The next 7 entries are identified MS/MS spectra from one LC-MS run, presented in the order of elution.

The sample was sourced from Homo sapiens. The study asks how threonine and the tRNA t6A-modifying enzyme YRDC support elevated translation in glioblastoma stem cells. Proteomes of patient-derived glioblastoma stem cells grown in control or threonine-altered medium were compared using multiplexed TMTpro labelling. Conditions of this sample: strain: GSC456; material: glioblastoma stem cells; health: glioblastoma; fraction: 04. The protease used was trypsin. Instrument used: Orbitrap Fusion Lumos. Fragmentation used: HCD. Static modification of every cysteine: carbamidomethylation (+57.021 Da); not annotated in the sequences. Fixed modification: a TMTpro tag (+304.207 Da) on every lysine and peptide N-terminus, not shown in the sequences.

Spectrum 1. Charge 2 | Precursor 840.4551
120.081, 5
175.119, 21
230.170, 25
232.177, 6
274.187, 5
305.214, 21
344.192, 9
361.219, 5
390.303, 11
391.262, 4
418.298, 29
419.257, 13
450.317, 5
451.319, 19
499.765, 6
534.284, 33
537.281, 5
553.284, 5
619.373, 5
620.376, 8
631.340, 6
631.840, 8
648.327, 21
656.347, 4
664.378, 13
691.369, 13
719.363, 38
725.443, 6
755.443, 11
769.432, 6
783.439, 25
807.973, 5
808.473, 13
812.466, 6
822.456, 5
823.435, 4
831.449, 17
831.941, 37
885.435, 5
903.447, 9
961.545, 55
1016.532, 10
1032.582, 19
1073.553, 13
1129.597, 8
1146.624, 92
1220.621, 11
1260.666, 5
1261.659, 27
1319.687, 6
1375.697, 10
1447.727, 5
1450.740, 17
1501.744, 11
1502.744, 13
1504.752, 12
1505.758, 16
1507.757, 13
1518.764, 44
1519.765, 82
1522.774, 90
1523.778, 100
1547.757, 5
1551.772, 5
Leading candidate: NDNAPSIGFVSVR
How sure: 99%
Mass error: -0.4 ppm
Intensity explained: 44%
Organism: Homo sapiens
Annotated peaks: 175.119 y1 | 274.187 y2 | 361.219 y3 | 664.378 y6 | 961.545 y9 | 1032.582 y10 | 1146.624 y11 | 1261.659 y12 | 419.257 b1 | 534.284 b2 | 648.327 b3 | 719.363 b4 | 903.447 b6 | 1016.532 b7 | 1073.553 b8 | 1220.621 b9 | 1319.687 b10 | 344.192 y3-17 | 1129.597 y11-17 | 885.435 b6-18 | 391.262 a1 | 691.369 a4 | 831.449 p-18^2+ | 831.941 p-17^2+ | 120.081 immonium F | 305.214 intact tag

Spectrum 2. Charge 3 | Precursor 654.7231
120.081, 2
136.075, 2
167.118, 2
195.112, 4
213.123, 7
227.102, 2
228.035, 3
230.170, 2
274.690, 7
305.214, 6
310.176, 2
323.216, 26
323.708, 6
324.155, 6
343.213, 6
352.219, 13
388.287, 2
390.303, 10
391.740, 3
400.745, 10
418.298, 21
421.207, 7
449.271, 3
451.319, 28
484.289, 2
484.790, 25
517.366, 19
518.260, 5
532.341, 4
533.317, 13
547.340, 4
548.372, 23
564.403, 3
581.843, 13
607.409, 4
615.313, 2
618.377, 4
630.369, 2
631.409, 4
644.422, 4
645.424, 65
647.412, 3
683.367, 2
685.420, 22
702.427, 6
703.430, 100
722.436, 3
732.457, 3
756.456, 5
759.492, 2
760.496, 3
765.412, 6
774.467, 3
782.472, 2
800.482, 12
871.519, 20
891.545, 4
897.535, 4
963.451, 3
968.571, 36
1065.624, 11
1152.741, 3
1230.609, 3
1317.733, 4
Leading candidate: LVEGPPPPPEPPK
How sure: 99%
Mass error: -0.4 ppm
Intensity explained: 79%
Organism: Homo sapiens
Annotated peaks: 451.319 y1 | 548.372 y2 | 274.690 y2^2+ | 645.424 y3 | 323.216 y3^2+ | 774.467 y4 | 871.519 y5 | 968.571 y6 | 484.790 y6^2+ | 1065.624 y7 | 533.317 y7^2+ | 581.843 y8^2+ | 630.369 y9^2+ | 418.298 b1 | 517.366 b2 | 703.430 b4 | 800.482 b5 | 897.535 b6 | 1317.733 b10 | 756.456 y4-18 | 685.420 b4-18 | 782.472 b5-18 | 390.303 a1 | 167.118 int. PP-28 | 195.112 int. PP | 227.102 int. PE | 324.155 int. PPE | 421.207 int. PPPE | 518.260 int. PPPPE | 615.313 int. PPPPPE | 305.214 intact tag

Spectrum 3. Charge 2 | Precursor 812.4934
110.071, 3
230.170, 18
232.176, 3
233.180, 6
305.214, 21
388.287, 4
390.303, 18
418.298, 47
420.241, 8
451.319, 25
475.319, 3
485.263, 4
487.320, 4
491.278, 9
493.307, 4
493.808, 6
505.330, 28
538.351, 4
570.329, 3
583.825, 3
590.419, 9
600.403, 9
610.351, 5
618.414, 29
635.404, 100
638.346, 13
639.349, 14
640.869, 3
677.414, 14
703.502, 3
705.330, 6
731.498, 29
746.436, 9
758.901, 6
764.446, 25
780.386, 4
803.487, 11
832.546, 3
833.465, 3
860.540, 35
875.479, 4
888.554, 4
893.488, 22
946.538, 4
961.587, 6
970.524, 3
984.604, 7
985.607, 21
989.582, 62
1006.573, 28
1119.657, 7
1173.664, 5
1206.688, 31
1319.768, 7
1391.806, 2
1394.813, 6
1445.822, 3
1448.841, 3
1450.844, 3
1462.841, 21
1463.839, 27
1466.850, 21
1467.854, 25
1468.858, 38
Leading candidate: ISILEEPSK
How sure: 99%
Mass error: -1.1 ppm
Intensity explained: 64%
Organism: Homo sapiens
Annotated peaks: 451.319 y1 | 538.351 y2 | 635.404 y3 | 764.446 y4 | 893.488 y5 | 1006.573 y6 | 1119.657 y7 | 1206.688 y8 | 418.298 b1 | 505.330 b2 | 618.414 b3 | 731.498 b4 | 860.540 b5 | 989.582 b6 | 1173.664 b8 | 746.436 y4-18 | 875.479 y5-18 | 487.320 b2-18 | 600.403 b3-18 | 390.303 a1 | 590.419 a3 | 703.502 a4 | 832.546 a5 | 961.587 a6 | 803.487 p-18^2+ | 485.263 int. ILEE | 305.214 intact tag

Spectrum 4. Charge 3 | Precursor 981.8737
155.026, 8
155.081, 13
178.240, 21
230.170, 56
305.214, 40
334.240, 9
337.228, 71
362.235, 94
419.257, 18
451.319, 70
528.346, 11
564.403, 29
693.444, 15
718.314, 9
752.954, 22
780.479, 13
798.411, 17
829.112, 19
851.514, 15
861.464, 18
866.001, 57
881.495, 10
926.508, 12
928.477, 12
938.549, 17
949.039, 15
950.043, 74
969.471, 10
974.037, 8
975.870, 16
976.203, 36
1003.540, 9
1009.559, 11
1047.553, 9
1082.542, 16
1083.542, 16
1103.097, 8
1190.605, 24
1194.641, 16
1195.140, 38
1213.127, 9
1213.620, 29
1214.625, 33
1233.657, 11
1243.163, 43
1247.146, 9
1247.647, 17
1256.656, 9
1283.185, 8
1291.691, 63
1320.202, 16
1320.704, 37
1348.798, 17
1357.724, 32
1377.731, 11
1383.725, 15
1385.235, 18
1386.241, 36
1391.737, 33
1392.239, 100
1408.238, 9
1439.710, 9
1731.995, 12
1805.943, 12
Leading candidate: GPPPSWASEPERPSILSASELK
How sure: 99%
Mass error: -0.2 ppm
Intensity explained: 54%
Organism: Homo sapiens
Annotated peaks: 451.319 y1 | 564.403 y2 | 693.444 y3 | 780.479 y4 | 851.514 y5 | 938.549 y6 | 1348.798 y10 | 752.954 y11^2+ | 866.001 y13^2+ | 974.037 y15^2+ | 1009.559 y16^2+ | 1194.641 y19^2+ | 1243.163 y20^2+ | 829.112 y20^3+ | 1291.691 y21^2+ | 861.464 y21^3+ | 362.235 b1 | 926.508 b6 | 1213.620 b9 | 1439.710 b11 | 798.411 b12^2+ | 1003.540 b16^2+ | 1190.605 b20^2+ | 1247.146 b21^2+ | 1283.185 y21-17^2+ | 334.240 a1 | 528.346 a3 | 975.870 p-18^3+ | 976.203 p-17^3+ | 305.214 intact tag | 1195.140 y19^2+ isotope | 1214.625 b9 isotope | 1247.647 b21^2+ isotope

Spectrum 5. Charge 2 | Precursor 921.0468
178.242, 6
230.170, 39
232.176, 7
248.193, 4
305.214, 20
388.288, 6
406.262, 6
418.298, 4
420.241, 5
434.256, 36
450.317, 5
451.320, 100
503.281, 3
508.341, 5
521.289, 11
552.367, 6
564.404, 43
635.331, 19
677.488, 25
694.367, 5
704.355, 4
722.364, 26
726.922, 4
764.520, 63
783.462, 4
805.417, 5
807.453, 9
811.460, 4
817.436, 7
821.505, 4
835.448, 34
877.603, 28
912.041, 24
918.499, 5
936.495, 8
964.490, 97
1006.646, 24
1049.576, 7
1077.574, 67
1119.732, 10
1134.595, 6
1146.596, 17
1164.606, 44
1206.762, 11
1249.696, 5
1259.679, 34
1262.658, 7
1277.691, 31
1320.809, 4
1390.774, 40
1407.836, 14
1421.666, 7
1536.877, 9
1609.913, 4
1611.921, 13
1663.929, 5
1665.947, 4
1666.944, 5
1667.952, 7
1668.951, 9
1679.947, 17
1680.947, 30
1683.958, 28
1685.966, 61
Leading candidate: ESNSLEISLIK
How sure: 99%
Mass error: -0.7 ppm
Intensity explained: 73%
Organism: Homo sapiens
Annotated peaks: 451.320 y1 | 564.404 y2 | 677.488 y3 | 764.520 y4 | 877.603 y5 | 1006.646 y6 | 1119.732 y7 | 1206.762 y8 | 1320.809 y9 | 1407.836 y10 | 434.256 b1 | 521.289 b2 | 635.331 b3 | 722.364 b4 | 835.448 b5 | 964.490 b6 | 1077.574 b7 | 1164.606 b8 | 1277.691 b9 | 1390.774 b10 | 503.281 b2-18 | 704.355 b4-18 | 817.436 b5-18 | 1146.596 b8-18 | 1259.679 b9-18 | 406.262 a1 | 694.367 a4 | 807.453 a5 | 936.495 a6 | 1049.576 a7 | 1249.696 a9 | 912.041 p-18^2+ | 305.214 intact tag

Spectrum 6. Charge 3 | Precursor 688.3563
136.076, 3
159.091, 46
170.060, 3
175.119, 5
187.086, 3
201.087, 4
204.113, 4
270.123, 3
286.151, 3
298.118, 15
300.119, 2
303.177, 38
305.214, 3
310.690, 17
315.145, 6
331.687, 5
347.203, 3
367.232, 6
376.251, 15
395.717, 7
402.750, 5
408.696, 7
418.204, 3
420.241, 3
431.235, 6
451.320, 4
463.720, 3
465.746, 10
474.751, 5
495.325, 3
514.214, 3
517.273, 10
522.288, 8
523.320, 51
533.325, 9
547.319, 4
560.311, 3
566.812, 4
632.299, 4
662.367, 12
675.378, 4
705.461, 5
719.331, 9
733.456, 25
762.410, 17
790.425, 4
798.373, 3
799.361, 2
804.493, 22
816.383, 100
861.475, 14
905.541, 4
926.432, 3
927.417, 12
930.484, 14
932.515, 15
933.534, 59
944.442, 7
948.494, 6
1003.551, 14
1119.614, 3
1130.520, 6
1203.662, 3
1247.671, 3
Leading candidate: AFPLAEWQPSDVDQR
How sure: 99%
Mass error: +1.3 ppm
Intensity explained: 67%
Organism: Homo sapiens
Annotated peaks: 175.119 y1 | 303.177 y2 | 418.204 y3 | 517.273 y4 | 632.299 y5 | 719.331 y6 | 816.383 y7 | 408.696 y7^2+ | 944.442 y8 | 1130.520 y9 | 376.251 b1 | 523.320 b2 | 733.456 b4 | 804.493 b5 | 933.534 b6 | 1119.614 b7 | 1247.671 b8 | 286.151 y2-17 | 798.373 y7-18 | 799.361 y7-17 | 926.432 y8-18 | 927.417 y8-17 | 463.720 y8-18^2+ | 495.325 a2 | 705.461 a4 | 905.541 a6 | 201.087 int. AE | 300.119 int. PSD | 315.145 int. WQ | 514.214 int. PSDVD | 159.091 immonium W | 305.214 intact tag

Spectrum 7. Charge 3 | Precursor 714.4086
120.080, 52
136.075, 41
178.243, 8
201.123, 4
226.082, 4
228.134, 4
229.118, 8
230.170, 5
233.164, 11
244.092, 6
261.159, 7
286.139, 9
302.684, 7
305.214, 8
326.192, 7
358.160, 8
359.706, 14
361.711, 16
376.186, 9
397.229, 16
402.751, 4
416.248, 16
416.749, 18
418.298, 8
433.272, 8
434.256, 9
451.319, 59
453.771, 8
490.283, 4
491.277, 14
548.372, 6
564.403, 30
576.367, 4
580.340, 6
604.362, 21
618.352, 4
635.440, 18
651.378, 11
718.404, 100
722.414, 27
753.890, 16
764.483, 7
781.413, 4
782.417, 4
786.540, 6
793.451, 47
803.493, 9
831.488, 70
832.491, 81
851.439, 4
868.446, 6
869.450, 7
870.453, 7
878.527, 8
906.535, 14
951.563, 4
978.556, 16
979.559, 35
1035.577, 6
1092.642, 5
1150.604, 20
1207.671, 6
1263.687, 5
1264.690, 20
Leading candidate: QFAAALEDLNEAIK
How sure: 99%
Mass error: +0.7 ppm
Intensity explained: 33%
Organism: Homo sapiens
Annotated peaks: 451.319 y1 | 564.403 y2 | 635.440 y3 | 764.483 y4 | 878.527 y5 | 433.272 b1 | 580.340 b2 | 651.378 b3 | 722.414 b4 | 793.451 b5 | 906.535 b6 | 1035.577 b7 | 1150.604 b8 | 1263.687 b9 | 358.160 int. LED | 120.080 immonium F | 305.214 intact tag